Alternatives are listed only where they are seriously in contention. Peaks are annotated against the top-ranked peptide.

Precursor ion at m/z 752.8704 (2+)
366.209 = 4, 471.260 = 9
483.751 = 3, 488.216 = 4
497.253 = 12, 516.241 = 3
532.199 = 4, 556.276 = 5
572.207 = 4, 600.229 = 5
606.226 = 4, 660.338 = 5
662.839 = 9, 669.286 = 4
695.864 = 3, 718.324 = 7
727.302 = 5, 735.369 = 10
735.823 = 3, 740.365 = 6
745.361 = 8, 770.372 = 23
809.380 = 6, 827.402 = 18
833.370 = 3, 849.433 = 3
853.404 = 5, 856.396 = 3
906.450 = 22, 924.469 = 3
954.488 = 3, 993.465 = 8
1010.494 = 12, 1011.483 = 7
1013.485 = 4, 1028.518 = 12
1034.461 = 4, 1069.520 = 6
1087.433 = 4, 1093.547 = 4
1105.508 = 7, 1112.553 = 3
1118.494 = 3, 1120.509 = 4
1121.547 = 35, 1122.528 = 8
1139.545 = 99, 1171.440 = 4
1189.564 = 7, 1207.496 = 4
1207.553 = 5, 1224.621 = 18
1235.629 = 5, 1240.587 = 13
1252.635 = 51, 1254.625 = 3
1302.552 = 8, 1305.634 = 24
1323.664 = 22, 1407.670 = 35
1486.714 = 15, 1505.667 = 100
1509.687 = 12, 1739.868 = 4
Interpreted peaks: {"y3": 366.21, "y7": 735.37, "y10": 1034.46, "b4": 471.26, "b7": 770.37, "b8": 827.40, "b9": 924.47, "b10": 1011.48, "b11": 1139.55, "b12": 1252.64, "b13": 1323.66, "y6-H2O": 660.34, "y8-NH3": 833.37, "b8-H2O": 809.38, "b9-H2O": 906.45, "b10-H2O": 993.47, "b11-H2O": 1121.55, "b11-NH3": 1122.53, "b13-H2O": 1305.63}
Proposed peptide: SQVRPSDGPSQIAY, secure, 99%
Modifications: none
Elemental formula: C64H101N19O23
Calculated mass: 1503.7318 Da
Mass error: -3.7 ppm
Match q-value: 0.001
Protein: Envoplakin (EVPL, Q92817)
Residues: 772-785
Organism: Homo sapiens
Observed mass: 1503.726 Da
Termini: one end was not made by the enzyme
Order not fixed by the main ion series: S1-R4, P5-D7

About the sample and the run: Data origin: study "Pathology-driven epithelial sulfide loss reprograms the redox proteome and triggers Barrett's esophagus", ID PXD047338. Sampled organism(s): Homo sapiens. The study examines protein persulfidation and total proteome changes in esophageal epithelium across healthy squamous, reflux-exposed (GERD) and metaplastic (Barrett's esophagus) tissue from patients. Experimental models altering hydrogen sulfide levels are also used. The sample: material: esophageal biopsy. Digestion enzyme: trypsin. The measurements were made on timsTOF Pro 2.